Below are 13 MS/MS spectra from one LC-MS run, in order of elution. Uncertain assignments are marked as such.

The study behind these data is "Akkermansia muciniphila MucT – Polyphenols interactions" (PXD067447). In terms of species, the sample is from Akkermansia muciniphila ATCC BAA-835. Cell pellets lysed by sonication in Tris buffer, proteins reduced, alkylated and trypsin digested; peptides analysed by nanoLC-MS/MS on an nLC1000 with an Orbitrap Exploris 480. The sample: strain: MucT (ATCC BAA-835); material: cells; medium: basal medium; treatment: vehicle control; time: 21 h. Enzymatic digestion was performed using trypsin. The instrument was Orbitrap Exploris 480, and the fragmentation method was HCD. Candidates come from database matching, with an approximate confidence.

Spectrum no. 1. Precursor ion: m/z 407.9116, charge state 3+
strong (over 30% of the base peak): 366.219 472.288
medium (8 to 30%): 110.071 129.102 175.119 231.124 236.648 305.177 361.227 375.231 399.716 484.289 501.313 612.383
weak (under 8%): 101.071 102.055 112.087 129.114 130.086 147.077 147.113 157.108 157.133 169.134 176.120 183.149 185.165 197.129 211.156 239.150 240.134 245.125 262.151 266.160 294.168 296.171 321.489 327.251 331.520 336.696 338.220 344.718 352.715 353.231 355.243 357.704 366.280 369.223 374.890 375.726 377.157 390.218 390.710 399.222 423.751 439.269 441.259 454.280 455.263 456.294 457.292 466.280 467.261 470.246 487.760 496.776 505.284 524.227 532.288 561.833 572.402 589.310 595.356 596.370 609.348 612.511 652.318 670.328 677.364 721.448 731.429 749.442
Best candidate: RVVEKHPLSR at M+1
Certainty: 0.99
Theoretical neutral mass: 1219.7149 Da; Measured neutral mass: 1220.713 Da (M+1 peak); Order taken from the database: R1-V3
Peak labels: 472.29 -> y4+, 366.22 -> b6-H2O++, 110.07 -> imm(H), 612.38 -> b5+, 236.65 -> y4++, 484.29 -> b4+, 375.23 -> y3+, 305.18 -> y5++, 175.12 -> y1+, 749.44 -> b6+, 262.15 -> y2+, 455.26 -> y4-NH3+, 609.35 -> y5+, 456.29 -> a4+, 595.36 -> b5-NH3+, 454.28 -> y4-H2O+, 721.45 -> a6+, 157.11 -> y1-H2O+, 112.09 -> imm(R-NH3), 355.24 -> b3+, 731.43 -> b6-H2O+, 245.13 -> y2-NH3+, 467.26 -> b4-NH3+, 296.17 -> y5-H2O++, 239.15 -> b2-NH3+, 129.11 -> a1+, 102.06 -> imm(E), 369.22 -> y6++, 466.28 -> b4-H2O+, 423.75 -> b7++, 327.25 -> a3+, 338.22 -> b3-NH3+, 176.12 -> y1+ 13C, 266.16 -> internal-KH

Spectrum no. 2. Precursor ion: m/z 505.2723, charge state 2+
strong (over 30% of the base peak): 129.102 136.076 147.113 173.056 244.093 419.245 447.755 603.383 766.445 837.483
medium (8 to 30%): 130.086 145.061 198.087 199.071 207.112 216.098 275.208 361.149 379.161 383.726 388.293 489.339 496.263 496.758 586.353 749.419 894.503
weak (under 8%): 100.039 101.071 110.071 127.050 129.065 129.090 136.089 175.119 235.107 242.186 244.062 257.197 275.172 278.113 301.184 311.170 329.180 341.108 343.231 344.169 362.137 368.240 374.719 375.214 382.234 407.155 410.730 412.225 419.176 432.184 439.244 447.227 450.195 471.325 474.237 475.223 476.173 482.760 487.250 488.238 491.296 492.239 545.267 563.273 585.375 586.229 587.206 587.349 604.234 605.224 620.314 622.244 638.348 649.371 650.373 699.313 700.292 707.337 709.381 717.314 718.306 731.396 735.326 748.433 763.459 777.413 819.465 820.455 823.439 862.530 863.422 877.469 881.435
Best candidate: N(deam)GAYNTLKK
Certainty: 0.99
Theoretical neutral mass: 1008.5240 Da; Measured neutral mass: 1008.530 Da; Order taken from the database: none
Peak labels: 766.45 -> y6+, 603.38 -> y5+, 173.06 -> b2+, 136.08 -> imm(Y), 447.76 -> y8++, 129.10 -> y1-H2O+, 147.11 -> y1+, 244.09 -> b3+, 419.25 -> y7++, 837.48 -> y7+, 496.26 -> p-H2O++, 275.21 -> y2+, 145.06 -> a2+, 894.50 -> y8+, 489.34 -> y4+, 496.76 -> p-NH3++, 383.73 -> y6++, 216.10 -> a3+, 130.09 -> y1-NH3+, 379.16 -> a4+, 586.35 -> y5-NH3+, 749.42 -> y6-NH3+, 207.11 -> internal-AY-CO, 388.29 -> y3+, 604.23 -> b6-H2O+, 101.07 -> internal-GA-CO, 605.22 -> b6-NH3+, 585.38 -> y5-H2O+, 242.19 -> internal-LK, 278.11 -> internal-YN, 257.20 -> y2-H2O+, 748.43 -> y6-H2O+, 129.07 -> internal-GA, 375.21 -> y6-NH3++, 622.24 -> b6+, 718.31 -> b7-NH3+, 329.18 -> internal-NTL, 717.31 -> b7-H2O+, 407.16 -> b4+, 235.11 -> internal-AY, 311.17 -> internal-NTL-H2O, 439.24 -> y8-NH3++, 450.20 -> internal-AYNT, 471.33 -> y4-H2O+, 820.46 -> y7-NH3+, 735.33 -> b7+, 863.42 -> b8+, 707.34 -> a7+, 410.73 -> y7-NH3++, 819.47 -> y7-H2O+, 374.72 -> y6-H2O++

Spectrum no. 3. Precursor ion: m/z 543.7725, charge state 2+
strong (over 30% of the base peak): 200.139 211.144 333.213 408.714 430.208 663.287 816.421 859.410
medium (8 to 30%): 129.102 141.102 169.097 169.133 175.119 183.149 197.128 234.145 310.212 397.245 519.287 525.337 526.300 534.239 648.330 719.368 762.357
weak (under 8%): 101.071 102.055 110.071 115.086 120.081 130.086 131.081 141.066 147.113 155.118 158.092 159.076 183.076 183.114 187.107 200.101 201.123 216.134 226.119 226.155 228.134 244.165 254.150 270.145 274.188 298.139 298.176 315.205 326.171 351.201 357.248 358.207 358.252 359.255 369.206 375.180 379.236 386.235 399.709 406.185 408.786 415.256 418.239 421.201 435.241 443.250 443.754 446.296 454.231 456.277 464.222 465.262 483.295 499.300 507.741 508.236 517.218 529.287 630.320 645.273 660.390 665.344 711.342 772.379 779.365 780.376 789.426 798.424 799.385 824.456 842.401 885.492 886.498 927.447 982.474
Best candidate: NIPVEQGC(pam)R
Certainty: 0.75
Measured neutral mass: 1085.530 Da
Peak labels: 859.41 -> y7+, 200.14 -> a2+, 430.21 -> y7++, 663.29 -> y5+, 310.21 -> internal-IPV, 762.36 -> y6+, 175.12 -> y1+, 228.13 -> b2+, 406.19 -> y3+, 326.17 -> internal-PVE, 454.23 -> internal-PVEQ, 101.07 -> imm(Q), 158.09 -> y1-NH3+, 645.27 -> y5-H2O+, 102.06 -> imm(E), 517.22 -> y4-NH3+, 421.20 -> y7-H2O++

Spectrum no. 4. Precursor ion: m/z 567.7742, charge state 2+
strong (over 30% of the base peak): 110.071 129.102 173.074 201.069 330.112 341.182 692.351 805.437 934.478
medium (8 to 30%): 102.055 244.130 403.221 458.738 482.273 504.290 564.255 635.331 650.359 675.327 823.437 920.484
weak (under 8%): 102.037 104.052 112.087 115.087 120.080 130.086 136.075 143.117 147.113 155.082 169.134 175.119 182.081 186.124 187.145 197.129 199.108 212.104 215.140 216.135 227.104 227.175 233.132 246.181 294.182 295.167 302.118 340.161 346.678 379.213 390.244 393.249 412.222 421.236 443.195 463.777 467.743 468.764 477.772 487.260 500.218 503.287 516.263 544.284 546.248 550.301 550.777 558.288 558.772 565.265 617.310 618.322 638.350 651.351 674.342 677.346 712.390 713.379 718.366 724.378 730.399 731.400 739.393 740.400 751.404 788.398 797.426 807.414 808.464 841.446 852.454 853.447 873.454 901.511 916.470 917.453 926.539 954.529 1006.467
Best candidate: (+26)-CAELGMNSRK
Certainty: 0.85
Theoretical neutral mass: 1133.5321 Da; Measured neutral mass: 1133.534 Da; Order taken from the database: C1-A2, S8-R9
Peak labels: 692.35 -> y6+, 330.11 -> b3+, 805.44 -> y7+, 201.07 -> b2+, 129.10 -> y1-H2O+, 173.07 -> a2+, 934.48 -> y8+, 635.33 -> y5+, 403.22 -> y7++, 504.29 -> y4+, 102.06 -> imm(E), 675.33 -> y6-NH3+, 458.74 -> y8-H2O++, 467.74 -> y8++, 558.77 -> p-H2O++, 147.11 -> y1+, 302.12 -> a3+, 500.22 -> b5+, 443.20 -> b4+, 916.47 -> y8-H2O+, 346.68 -> y6++, 112.09 -> imm(R-NH3), 917.45 -> y8-NH3+, 102.04 -> a1+, 390.24 -> y3+, 130.09 -> y1-NH3+, 104.05 -> imm(M), 487.26 -> y4-NH3+, 674.34 -> y6-H2O+

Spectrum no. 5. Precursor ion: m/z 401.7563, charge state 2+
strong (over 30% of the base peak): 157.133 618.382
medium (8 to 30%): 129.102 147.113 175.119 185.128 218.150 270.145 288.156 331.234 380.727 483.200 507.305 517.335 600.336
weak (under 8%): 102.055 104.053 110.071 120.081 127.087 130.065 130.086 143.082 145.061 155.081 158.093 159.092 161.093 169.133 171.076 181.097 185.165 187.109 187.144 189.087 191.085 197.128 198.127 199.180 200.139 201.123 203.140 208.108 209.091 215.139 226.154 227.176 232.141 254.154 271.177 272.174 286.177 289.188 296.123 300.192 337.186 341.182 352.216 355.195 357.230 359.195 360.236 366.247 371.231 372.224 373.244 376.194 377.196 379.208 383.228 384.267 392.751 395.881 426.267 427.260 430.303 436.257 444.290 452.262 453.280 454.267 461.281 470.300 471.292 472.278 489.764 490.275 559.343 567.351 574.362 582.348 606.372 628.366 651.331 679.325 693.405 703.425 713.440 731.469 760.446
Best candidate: AITSVLAK
Certainty: 0.99
Theoretical neutral mass: 801.4960 Da; Measured neutral mass: 801.498 Da; Peptide ends: one end was not made by the enzyme; Order taken from the database: none
Peak labels: 618.38 -> y6+, 157.13 -> a2+, 185.13 -> b2+, 218.15 -> y2+, 331.23 -> y3+, 129.10 -> y1-H2O+, 517.34 -> y5+, 270.15 -> internal-TSV-H2O, 288.16 -> internal-TSV, 147.11 -> y1+, 430.30 -> y4+, 454.27 -> b5-H2O+, 392.75 -> p-H2O++, 472.28 -> b5+, 130.09 -> y1-NH3+, 731.47 -> y7+, 189.09 -> internal-TS, 300.19 -> internal-SVL, 200.14 -> y2-H2O+, 355.20 -> b4-H2O+, 357.23 -> y7-H2O++, 171.08 -> internal-TS-H2O, 286.18 -> b3+, 371.23 -> internal-SVLA, 215.14 -> internal-IT, 187.11 -> internal-SV, 187.14 -> internal-IT-CO, 197.13 -> internal-IT-H2O, 161.09 -> internal-TS-CO, 201.12 -> y2-NH3+, 567.35 -> b6-H2O+

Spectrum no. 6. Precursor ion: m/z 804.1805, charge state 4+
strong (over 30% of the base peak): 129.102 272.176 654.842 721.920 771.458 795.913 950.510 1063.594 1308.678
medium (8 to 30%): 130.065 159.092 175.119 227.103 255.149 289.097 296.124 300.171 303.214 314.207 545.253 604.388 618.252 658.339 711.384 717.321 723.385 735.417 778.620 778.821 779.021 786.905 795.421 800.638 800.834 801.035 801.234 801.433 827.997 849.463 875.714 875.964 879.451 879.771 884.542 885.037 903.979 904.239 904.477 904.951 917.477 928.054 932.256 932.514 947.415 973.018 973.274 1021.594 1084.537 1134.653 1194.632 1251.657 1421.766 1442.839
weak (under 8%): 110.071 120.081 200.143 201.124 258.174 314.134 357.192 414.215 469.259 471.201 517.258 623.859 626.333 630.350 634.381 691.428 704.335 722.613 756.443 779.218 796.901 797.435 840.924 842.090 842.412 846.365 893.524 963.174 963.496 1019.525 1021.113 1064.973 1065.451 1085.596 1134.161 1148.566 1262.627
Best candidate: NC(pam)TVEVETPESVSLLVPVSGGIKDSVTVKR
Certainty: 0.40
Measured neutral mass: 3212.693 Da
Peak labels: 721.92 -> y14++, 771.46 -> y15++, 928.05 -> y18++, 828.00 -> y16++, 947.42 -> b8+, 1442.84 -> y14+, 885.04 -> y17++ 13C, 1134.65 -> y22++ 13C, 289.10 -> b2+, 884.54 -> y17++, 175.12 -> y1+, 717.32 -> b6+, 303.21 -> y2+, 618.25 -> b5+, 756.44 -> y22+++, 846.37 -> b7+, 1134.16 -> y22++, 623.86 -> y12++, 471.20 -> b4-H2O+, 1021.11 -> y20++

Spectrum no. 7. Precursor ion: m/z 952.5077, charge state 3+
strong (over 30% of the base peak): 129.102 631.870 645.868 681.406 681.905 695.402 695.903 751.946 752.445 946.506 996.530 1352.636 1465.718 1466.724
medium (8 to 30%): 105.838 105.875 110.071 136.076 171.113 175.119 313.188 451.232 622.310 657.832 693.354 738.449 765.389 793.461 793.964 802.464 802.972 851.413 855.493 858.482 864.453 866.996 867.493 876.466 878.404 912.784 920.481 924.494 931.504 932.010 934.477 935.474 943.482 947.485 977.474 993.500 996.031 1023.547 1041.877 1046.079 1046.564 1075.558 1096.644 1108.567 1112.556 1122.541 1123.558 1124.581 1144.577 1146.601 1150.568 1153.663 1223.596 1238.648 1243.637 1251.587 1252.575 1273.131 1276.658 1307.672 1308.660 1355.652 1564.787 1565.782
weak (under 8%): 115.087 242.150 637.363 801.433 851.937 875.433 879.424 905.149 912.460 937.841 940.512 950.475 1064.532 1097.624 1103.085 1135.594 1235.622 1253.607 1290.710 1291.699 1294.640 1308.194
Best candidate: AAVKSRLEQLGHVLTEEEVNTVFER at M+1
Certainty: 0.99
Theoretical neutral mass: 2853.4985 Da; Measured neutral mass: 2854.501 Da (M+1 peak); Order taken from the database: A1-V3, K4-E8, Q9-L10, N20-V22, F23-E24
Peak labels: 695.90 -> b13++ 13C, 645.87 -> b12++, 695.40 -> b13++, 752.45 -> b14++ 13C, 946.51 -> p-NH3+++, 1466.72 -> y12+ 13C, 1352.64 -> y11+, 1465.72 -> y12+, 751.95 -> b14++, 996.53 -> b18++ 13C, 110.07 -> imm(H), 1122.54 -> y9+, 1153.66 -> b11+, 1251.59 -> y10+, 867.49 -> b16++ 13C, 765.39 -> y6+, 864.45 -> y7+, 993.50 -> y8+, 802.97 -> b15++ 13C, 932.01 -> b17++ 13C, 175.12 -> y1+, 793.96 -> b15-NH3++, 1565.78 -> y13+ 13C, 931.50 -> b17++, 793.46 -> b15-H2O++, 802.46 -> b15++, 451.23 -> y3+, 996.03 -> b18++, 851.41 -> y14++, 858.48 -> b16-NH3++, 1112.56 -> y19-H2O++, 855.49 -> b8+, 1564.79 -> y13+, 171.11 -> internal-AV, 867.00 -> b16++, 1096.64 -> b10+, 242.15 -> b3+, 115.09 -> a2+, 1290.71 -> b12+, 637.36 -> b12-NH3++

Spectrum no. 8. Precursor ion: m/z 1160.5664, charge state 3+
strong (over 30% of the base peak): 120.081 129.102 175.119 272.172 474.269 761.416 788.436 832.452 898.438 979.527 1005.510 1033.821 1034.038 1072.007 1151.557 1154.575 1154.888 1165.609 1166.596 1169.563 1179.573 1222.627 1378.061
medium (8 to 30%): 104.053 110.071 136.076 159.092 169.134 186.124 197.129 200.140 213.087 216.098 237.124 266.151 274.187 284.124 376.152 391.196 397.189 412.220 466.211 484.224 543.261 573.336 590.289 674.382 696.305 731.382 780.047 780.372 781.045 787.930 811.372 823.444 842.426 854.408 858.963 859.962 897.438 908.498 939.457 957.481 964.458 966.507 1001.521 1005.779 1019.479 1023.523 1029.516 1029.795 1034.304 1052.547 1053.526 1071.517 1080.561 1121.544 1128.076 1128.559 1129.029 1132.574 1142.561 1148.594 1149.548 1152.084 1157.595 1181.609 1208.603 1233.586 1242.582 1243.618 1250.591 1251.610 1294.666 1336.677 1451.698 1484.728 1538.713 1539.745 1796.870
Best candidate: KFDEYQKLIEENAGQFSDNGWFASTVAEVR at M+1
Certainty: 0.99
Theoretical neutral mass: 3477.6477 Da; Measured neutral mass: 3478.677 Da (M+1 peak); Order taken from the database: K1-D3, E4-Q6, E11-Q15, G20-W21, A27-E28
Peak labels: 979.53 -> y9+, 832.45 -> y8+, 898.44 -> y16-H2O++, 761.42 -> y7+, 1165.61 -> b9+, 1222.63 -> y11+, 1072.01 -> b18++, 175.12 -> y1+, 120.08 -> imm(F), 474.27 -> y4+, 674.38 -> y6+, 1538.71 -> y14+, 1052.55 -> b8+, 1451.70 -> y13+, 1336.68 -> y12+, 897.44 -> b15++, 274.19 -> y2+, 1019.48 -> y19-H2O++, 811.37 -> b6+, 573.34 -> y5+, 1129.03 -> b19++, 159.09 -> imm(W), 1250.59 -> b21++, 136.08 -> imm(Y), 1148.59 -> b9-NH3+, 391.20 -> b3+, 939.46 -> b7+, 1294.67 -> b10+

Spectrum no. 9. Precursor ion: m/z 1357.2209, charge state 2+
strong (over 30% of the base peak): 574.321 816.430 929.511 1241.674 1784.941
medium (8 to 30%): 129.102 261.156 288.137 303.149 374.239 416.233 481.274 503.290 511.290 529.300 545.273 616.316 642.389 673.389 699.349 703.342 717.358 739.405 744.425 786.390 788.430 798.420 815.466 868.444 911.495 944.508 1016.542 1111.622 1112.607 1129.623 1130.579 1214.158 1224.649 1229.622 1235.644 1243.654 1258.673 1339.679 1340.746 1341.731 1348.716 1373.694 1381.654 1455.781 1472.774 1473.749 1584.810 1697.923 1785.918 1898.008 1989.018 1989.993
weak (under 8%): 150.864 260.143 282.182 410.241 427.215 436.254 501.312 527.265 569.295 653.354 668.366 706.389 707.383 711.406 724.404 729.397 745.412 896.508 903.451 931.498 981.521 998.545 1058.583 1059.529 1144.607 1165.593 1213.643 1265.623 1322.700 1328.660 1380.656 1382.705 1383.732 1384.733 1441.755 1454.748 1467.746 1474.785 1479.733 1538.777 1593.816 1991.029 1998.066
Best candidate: IC(pam)KEATVISIEDVPSLEAAVAELNK
Certainty: 0.75
Measured neutral mass: 2712.427 Da
Peak labels: 1241.67 -> y12+, 816.43 -> b7+, 929.51 -> b8+, 574.32 -> y5+, 1784.94 -> y17+, 1472.77 -> b13+, 798.42 -> b7-H2O+, 616.32 -> b5+, 1584.81 -> y15+, 1455.78 -> y14+, 1348.72 -> p-NH3++, 1898.01 -> y18+, 545.27 -> b4+, 717.36 -> b6+, 1340.75 -> y13+, 911.50 -> b8-H2O+, 673.39 -> y6+, 815.47 -> y8+, 288.14 -> b2+, 1129.62 -> b10+, 1373.69 -> b12+, 1016.54 -> b9+, 744.43 -> y7+, 129.10 -> y1-H2O+, 261.16 -> y2+, 944.51 -> y9+, 374.24 -> y3+, 699.35 -> b6-H2O+, 1111.62 -> b10-H2O+, 503.29 -> y4+, 1697.92 -> y16+, 1258.67 -> b11+, 1224.65 -> y12-NH3+, 416.23 -> b3+, 1112.61 -> b10-NH3+, 788.43 -> a7+, 303.15 -> internal-C(pam)K, 260.14 -> a2+, 998.55 -> b9-H2O+, 569.30 -> internal-PSLEAA, 1454.75 -> b13-H2O+, 527.27 -> b4-H2O+, 1213.64 -> y23++, 1144.61 -> y11+

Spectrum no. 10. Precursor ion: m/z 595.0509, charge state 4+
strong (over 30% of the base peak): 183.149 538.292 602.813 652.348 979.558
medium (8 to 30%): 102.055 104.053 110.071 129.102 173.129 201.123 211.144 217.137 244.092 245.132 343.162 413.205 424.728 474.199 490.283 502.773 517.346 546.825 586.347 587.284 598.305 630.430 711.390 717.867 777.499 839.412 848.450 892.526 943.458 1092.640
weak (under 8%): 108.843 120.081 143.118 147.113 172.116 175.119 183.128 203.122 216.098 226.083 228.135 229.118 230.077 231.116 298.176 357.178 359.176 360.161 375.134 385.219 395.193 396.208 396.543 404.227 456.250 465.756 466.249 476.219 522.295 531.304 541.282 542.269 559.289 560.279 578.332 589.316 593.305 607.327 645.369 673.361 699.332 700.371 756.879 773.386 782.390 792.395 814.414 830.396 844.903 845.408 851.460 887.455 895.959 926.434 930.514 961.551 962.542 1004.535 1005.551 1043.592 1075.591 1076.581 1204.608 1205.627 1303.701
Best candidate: MINDLINQ(deam)MVEAGVHLGHQTR
Certainty: 0.95
Theoretical neutral mass: 2376.1678 Da; Measured neutral mass: 2376.174 Da; Order taken from the database: M1-I2, G13-V14, Q19-T20
Peak labels: 652.35 -> y12++, 602.81 -> y11++, 538.29 -> y10++, 598.31 -> y5+, 217.14 -> a2+, 717.87 -> y13++, 104.05 -> imm(M), 848.45 -> y7+, 474.20 -> b4+, 343.16 -> internal-IND, 587.28 -> b5+, 711.39 -> y6+, 424.73 -> y7++, 839.41 -> y15++, 502.77 -> y9++, 102.06 -> imm(E), 110.07 -> imm(H), 943.46 -> b8+, 245.13 -> b2+, 244.09 -> internal-NQ(deam), 201.12 -> internal-DL-CO, 700.37 -> b6+, 782.39 -> y14++, 1004.54 -> y9+, 559.29 -> a5+, 1204.61 -> y11+, 229.12 -> internal-DL, 230.08 -> internal-ND, 541.28 -> y4+, 175.12 -> y1+, 926.43 -> b8-NH3+, 357.18 -> internal-INQ(deam), 814.41 -> b7+, 228.14 -> internal-IN, 404.23 -> y3+, 203.12 -> internal-MV-CO, 375.13 -> internal-NQ(deam)M, 895.96 -> y16++, 773.39 -> y14-H2O++, 359.18 -> b3+, 216.10 -> internal-NQ(deam)-CO, 360.16 -> internal-Q(deam)MV, 231.12 -> internal-MV

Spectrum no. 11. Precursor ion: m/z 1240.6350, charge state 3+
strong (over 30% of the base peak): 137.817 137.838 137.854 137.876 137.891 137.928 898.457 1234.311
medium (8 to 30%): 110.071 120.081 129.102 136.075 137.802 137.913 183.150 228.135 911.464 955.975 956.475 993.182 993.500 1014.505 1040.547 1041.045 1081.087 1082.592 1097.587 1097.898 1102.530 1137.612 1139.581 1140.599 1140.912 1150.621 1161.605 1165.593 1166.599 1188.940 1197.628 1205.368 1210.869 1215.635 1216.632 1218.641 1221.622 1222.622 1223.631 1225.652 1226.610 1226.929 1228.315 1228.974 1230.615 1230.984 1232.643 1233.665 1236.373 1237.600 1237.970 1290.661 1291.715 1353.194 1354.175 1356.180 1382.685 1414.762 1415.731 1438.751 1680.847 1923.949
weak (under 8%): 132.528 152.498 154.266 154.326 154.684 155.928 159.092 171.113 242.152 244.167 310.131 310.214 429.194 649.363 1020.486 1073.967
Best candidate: GLEEIAELQRQVIAEEDRPSAGALEGLSSFFGSGR at M+1
Certainty: 0.90
Theoretical neutral mass: 3717.8598 Da; Measured neutral mass: 3718.883 Da (M+1 peak); Order taken from the database: G1-L2, I5-R10, V12-E15, P19-E25, G26-R35
Peak labels: 898.46 -> y18++, 1234.31 -> p-H2O+++, 956.48 -> y19++ 13C, 1041.05 -> b18++ 13C, 1226.61 -> y24++, 1014.51 -> y10+, 1040.55 -> b18++, 1223.63 -> b23-NH3++, 955.98 -> y19++, 1353.19 -> b25++, 120.08 -> imm(F), 1290.66 -> y25++, 1923.95 -> b17+, 1020.49 -> y20++, 429.19 -> b4+, 242.15 -> internal-GAL, 171.11 -> b2+

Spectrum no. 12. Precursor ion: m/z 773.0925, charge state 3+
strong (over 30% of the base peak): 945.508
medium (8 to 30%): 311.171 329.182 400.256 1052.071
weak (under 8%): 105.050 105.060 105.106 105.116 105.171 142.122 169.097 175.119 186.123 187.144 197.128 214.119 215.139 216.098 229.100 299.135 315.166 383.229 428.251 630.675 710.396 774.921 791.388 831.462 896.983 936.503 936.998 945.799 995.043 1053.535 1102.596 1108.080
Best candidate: LTNVPMLEVLRFIC(pam)SNAGLR
Certainty: 0.65
Measured neutral mass: 2316.256 Da
Peak labels: 945.51 -> y16++, 1052.07 -> y18++, 329.18 -> b3+, 311.17 -> b3-H2O+, 400.26 -> a4+, 186.12 -> internal-NV-CO, 995.04 -> y17++, 428.25 -> b4+, 187.14 -> a2+, 896.98 -> y15++, 215.14 -> b2+, 831.46 -> y14++, 1102.60 -> y19++, 216.10 -> internal-TN, 937.00 -> y16-NH3++, 774.92 -> y13++, 197.13 -> b2-H2O+, 710.40 -> y12++, 315.17 -> internal-TNV, 791.39 -> y7+, 175.12 -> y1+, 214.12 -> internal-NV, 936.50 -> y16-H2O++, 229.10 -> internal-PM

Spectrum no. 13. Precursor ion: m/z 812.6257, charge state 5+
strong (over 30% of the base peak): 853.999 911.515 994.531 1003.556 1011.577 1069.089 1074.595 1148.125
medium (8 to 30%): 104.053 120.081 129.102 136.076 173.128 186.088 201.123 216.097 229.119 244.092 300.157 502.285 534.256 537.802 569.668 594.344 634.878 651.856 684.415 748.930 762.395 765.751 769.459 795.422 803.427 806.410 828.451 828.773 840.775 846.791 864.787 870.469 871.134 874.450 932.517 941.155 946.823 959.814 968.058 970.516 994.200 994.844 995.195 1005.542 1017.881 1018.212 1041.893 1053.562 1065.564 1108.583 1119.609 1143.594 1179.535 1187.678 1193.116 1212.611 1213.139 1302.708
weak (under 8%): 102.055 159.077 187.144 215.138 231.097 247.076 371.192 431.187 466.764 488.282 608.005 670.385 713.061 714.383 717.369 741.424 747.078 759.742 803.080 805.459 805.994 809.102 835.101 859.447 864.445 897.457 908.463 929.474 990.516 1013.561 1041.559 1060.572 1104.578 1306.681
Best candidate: SLAERIVYAAIDM(ox)ANEGTDSIDPLEVITRAIENAKPR at M+1
Certainty: 0.95
Theoretical neutral mass: 4057.0790 Da; Measured neutral mass: 4058.092 Da (M+1 peak); Order taken from the database: S1-L2, A3-I6, A14-E16, P23-L24, I27-I31, E32-R37
Peak labels: 854.00 -> y15++, 911.52 -> y16++, 1074.60 -> b10+, 1148.13 -> y21++, 1069.09 -> y19++, 1011.58 -> y18++, 1003.56 -> b9+, 769.46 -> b7+, 968.06 -> y17++, 537.80 -> b10++, 651.86 -> b12++, 569.67 -> y15+++, 502.29 -> b9++, 748.93 -> y13++, 1302.71 -> b12+, 932.52 -> b8+, 173.13 -> a2+, 1119.61 -> y20++, 136.08 -> imm(Y), 765.75 -> y21+++, 201.12 -> b2+, 104.05 -> imm(M), 1187.68 -> b11+, 684.42 -> y12++, 244.09 -> internal-NE, 634.88 -> y11++, 300.16 -> internal-AID, 870.47 -> y24+++, 186.09 -> internal-AN, 594.34 -> b11++, 229.12 -> internal-ID, 216.10 -> internal-NE-CO, 608.01 -> y16+++, 215.14 -> internal-IT, 466.76 -> b8++, 187.14 -> internal-IT-CO, 371.19 -> internal-AAID, 713.06 -> y19+++, 670.39 -> b6+, 714.38 -> y6+, 102.06 -> imm(E), 159.08 -> internal-GT, 1060.57 -> y19-NH3++